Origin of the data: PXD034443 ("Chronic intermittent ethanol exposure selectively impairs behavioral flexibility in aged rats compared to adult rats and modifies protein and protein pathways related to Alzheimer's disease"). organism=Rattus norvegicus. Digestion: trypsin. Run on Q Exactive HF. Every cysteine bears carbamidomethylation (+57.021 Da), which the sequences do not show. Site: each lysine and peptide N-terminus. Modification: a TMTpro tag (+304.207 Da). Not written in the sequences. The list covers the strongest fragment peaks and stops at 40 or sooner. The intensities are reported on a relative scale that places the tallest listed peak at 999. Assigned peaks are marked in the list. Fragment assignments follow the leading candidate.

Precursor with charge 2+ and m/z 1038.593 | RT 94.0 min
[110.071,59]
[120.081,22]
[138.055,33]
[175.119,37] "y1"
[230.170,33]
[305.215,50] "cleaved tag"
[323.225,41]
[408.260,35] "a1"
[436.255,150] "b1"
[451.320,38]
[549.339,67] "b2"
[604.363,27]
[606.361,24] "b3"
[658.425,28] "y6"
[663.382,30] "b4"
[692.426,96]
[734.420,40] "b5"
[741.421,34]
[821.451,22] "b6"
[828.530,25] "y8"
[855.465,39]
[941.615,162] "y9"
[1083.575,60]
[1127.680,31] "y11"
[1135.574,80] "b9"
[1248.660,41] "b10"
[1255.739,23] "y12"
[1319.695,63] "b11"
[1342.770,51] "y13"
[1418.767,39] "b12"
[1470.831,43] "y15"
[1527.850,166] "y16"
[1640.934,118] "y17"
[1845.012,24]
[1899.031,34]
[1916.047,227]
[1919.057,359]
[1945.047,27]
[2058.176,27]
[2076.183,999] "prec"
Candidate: MIGGASQADLAVLVISAR
P(correct): 0.99
Elemental formula: C84[13C]7H159N23[15N]2O27S
Calculated mass: 2075.1734 Da
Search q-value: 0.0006
Precursor neutral mass: 2075.171 Da
Specificity: one end was not made by the enzyme
Order not shown by the fragments: A8-D9, L13-A17